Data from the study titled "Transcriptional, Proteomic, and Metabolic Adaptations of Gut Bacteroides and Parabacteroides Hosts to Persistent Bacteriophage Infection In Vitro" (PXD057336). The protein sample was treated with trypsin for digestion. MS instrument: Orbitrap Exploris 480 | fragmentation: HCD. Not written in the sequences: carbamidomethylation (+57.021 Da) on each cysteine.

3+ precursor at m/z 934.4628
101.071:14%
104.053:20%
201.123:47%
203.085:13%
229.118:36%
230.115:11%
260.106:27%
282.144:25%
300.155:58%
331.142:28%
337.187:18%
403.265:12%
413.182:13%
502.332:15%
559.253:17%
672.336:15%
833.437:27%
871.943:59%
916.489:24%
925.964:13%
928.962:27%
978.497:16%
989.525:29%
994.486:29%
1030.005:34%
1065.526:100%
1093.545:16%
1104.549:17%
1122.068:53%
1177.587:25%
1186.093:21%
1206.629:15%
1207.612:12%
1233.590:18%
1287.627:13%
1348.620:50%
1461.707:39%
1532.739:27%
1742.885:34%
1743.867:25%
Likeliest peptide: EVAMQIAAMNPLAIDEDGVSEDVKQK
Est. probability: 99%
Modifications: none
Formula: C118H197N31O43S2
Share of listed intensity explained: 85%
Backbone bonds with an ion: 18 of 25
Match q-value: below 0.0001
Species: Bacteroides intestinalis
Precursor neutral mass: 2800.367 Da
Order not fixed by the main ion series: E1-V2, P11-L12, G18-V19, S20-D22, K24-K26
Peaks accounted for: y20++ at 1065.526; y16++ at 871.943; b3 at 300.155; y21++ at 1122.068; y12 at 1348.620; a2 at 201.123; y13 at 1461.707; b2 at 229.118; y19++ at 1030.005; y16 at 1742.885; y18++ at 994.486; y9 at 989.525; int. AMQ at 331.142; y7 at 833.437; y17++ at 928.962; int. MQ at 260.106; y14 at 1532.739; b3-H2O at 282.144; y22-NH3++ at 1177.587; y22++ at 1186.093; M immonium at 104.053; y11 at 1233.590; y10 at 1104.549; b5 at 559.253; b6 at 672.336; y4 at 502.332; Q immonium at 101.071; b4-H2O at 413.182; int. AM at 203.085; y3 at 403.265